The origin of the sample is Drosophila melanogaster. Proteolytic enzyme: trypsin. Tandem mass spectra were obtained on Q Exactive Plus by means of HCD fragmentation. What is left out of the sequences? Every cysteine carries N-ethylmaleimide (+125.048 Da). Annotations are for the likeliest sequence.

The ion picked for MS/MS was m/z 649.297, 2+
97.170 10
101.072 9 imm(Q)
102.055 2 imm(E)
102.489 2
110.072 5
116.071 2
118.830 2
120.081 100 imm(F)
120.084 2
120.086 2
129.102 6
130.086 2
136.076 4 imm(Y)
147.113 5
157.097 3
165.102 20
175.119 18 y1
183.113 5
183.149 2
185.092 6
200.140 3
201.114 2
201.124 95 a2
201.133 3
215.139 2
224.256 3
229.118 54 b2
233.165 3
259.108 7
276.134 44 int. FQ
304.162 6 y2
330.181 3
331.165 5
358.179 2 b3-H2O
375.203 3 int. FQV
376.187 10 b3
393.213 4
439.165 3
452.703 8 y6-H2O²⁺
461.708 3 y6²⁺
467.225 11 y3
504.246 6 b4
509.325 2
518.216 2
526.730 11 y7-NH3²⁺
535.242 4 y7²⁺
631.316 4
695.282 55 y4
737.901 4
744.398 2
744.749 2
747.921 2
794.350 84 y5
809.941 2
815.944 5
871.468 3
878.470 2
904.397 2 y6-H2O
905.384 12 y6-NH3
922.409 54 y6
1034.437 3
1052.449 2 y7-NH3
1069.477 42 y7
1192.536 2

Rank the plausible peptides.
DLFQVCYER [99%]

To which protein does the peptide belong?
Dynein heavy chain, cytoplasmic (Dhc64C, P37276), residues 3848 to 3856.

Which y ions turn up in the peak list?
y1, y2, y3, y4, y5, y6 and y7.